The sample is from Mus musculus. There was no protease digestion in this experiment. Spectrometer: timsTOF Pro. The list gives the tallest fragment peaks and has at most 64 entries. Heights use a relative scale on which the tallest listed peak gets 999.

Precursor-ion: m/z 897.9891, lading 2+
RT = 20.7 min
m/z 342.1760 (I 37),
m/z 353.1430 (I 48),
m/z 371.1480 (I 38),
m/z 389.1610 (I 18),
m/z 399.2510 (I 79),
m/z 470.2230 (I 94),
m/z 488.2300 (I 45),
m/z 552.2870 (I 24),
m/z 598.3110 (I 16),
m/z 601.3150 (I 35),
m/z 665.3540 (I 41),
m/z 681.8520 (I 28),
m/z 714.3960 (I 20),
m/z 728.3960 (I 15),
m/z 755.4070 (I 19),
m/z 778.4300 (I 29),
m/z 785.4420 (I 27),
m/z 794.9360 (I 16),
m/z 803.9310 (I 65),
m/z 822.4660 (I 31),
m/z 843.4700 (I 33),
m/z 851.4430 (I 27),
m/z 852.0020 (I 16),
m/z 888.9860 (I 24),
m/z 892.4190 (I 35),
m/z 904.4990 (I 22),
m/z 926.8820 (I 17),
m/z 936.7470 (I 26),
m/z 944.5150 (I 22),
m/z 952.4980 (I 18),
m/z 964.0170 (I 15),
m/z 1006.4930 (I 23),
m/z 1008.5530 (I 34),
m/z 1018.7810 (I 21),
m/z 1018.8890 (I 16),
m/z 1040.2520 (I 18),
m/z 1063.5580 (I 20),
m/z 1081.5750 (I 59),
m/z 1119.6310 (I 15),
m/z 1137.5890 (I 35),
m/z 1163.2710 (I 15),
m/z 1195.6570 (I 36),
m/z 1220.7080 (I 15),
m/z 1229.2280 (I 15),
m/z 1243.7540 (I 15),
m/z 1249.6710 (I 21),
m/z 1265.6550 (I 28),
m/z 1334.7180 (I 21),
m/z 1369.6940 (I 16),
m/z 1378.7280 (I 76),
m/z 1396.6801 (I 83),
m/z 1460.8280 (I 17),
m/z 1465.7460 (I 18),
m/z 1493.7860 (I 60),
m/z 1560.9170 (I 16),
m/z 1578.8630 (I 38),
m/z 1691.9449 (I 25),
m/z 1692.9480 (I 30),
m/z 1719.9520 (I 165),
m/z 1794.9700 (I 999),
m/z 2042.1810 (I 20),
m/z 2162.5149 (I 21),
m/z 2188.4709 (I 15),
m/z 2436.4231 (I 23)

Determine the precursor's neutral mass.
Evaluating 2 × (m/z − 1.00728) gives 1793.964 Da.

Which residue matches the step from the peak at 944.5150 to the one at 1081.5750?
The gap comes to 137.0600. The residue that fits is histidine (H), residue mass 137.0589.

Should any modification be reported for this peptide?
Yes, specifically acetylation on the N-terminus.

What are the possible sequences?
[Acetyl]-TASSVLLHTGQKMPLIG 99%

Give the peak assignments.
b4-18 371.15
b4 389.16
y4 399.25
b5-18 470.22
b5 488.23
b6 601.32
b7 714.40
b15-18^2 794.94
b15^2 803.93
y8 843.47
b8 851.44
prec-18^2 888.99
y9 944.52
b9 952.50
y10-18 1063.56
y10 1081.58
b11 1137.59
b12 1265.66
b13-18 1378.73
b14 1493.79
a16 1691.94
a16 iso1 1692.95
b16 1719.95
prec 1794.97

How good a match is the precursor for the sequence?
From the calculated m/z, 897.9928, an error of -4.1 ppm follows.

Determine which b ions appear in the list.
b4, b5, b6, b7, b8, b9, b11, b12, b14, b15 and b16.

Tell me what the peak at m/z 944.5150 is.
m/z 944.5150 is labelled y9, which refers to the last 9 residues (TGQKMPLIG), charge 1+.